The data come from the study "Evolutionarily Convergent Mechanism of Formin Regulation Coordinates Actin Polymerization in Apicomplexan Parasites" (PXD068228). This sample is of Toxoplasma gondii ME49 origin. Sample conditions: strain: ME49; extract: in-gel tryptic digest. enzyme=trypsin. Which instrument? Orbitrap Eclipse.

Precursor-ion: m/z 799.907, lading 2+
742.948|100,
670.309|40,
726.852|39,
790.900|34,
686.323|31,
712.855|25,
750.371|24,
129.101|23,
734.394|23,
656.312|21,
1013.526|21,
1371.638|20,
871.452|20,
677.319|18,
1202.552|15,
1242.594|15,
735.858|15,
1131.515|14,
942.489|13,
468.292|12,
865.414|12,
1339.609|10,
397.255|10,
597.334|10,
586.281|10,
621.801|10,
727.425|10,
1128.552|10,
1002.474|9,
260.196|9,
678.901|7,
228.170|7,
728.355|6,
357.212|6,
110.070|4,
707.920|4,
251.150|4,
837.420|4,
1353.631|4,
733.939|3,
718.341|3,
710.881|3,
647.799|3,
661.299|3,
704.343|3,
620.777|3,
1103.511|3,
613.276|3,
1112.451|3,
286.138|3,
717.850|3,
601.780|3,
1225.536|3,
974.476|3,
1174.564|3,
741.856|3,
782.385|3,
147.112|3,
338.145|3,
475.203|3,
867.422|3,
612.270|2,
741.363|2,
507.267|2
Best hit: VKENDAAHHEAHLK (99%)
Mods: none
Molecular formula: C68H107N23O22
Monoisotopic mass: 1597.7961 Da
Protein match: Ribosomal protein RPL21 (RPL21, A0A125YMU0)
Taxon: Toxoplasma gondii
Observed mass: 1597.799 Da
Peak annotations:
immonium H: 110.070
y1-H2O: 129.101
y1: 147.112
b2: 228.170
int(HL): 251.150
y2: 260.196
int(HEA): 338.145
b3: 357.212
y3: 397.255
y4: 468.292
int(AHHE): 475.203
y9^2+: 507.267
b5: 586.281
y5: 597.334
b11^2+: 601.780
y11^2+: 621.801
b12-H2O^2+: 661.299
b12^2+: 670.309
y12-H2O^2+: 677.319
y12^2+: 686.323
b13-H2O^2+: 717.850
b13-NH3^2+: 718.341
b13^2+: 726.852
b7: 728.355
y6: 734.394
y13-H2O^2+: 741.363
y13-NH3^2+: 741.856
y13^2+: 750.371
p-H2O^2+: 790.900
a8: 837.420
b8: 865.414
y7: 871.452
y8: 942.489
a9: 974.476
b9: 1002.474
y9: 1013.526
y10: 1128.552
b10: 1131.515
a11: 1174.564
b11: 1202.552
y11: 1242.594
b12: 1339.609
y12-H2O: 1353.631
y12: 1371.638